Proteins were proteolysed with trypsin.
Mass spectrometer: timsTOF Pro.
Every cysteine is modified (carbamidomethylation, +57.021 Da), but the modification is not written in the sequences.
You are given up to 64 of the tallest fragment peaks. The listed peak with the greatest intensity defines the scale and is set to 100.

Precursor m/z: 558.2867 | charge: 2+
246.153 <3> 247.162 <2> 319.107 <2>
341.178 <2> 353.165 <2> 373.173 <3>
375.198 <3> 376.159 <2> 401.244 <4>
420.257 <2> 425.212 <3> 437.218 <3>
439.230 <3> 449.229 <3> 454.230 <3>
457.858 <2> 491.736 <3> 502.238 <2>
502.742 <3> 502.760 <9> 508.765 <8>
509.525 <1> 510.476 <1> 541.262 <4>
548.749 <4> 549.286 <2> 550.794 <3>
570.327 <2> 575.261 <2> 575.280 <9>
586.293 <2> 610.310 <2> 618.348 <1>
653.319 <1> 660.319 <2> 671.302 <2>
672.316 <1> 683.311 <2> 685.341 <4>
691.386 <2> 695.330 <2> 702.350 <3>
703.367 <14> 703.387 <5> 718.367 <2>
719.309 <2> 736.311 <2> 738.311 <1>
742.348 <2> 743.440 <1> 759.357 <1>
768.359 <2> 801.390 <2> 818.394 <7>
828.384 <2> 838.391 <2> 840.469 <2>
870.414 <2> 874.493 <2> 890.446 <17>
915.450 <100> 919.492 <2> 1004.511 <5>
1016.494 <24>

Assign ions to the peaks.
  246.153 y2
  375.198 y3
  575.280 y5
  703.367 y6
  818.394 y7
  915.450 y8
  1016.494 y9
  870.414 b8
  449.229 y8-H2O++
  653.319 b6-NH3
  549.286 p-H2O++
  341.178 int PDK
  541.262 int PDKEA

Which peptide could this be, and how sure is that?
VTPDKEAEAR, secure

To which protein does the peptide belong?
Large ribosomal subunit protein uL1 (rplA, A5FIJ0), residues 79 to 88.

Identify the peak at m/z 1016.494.
m/z 1016.494 is labelled y9, which refers to the last 9 residues (TPDKEAEAR), charge 1+.

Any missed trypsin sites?
1 missed: after K5.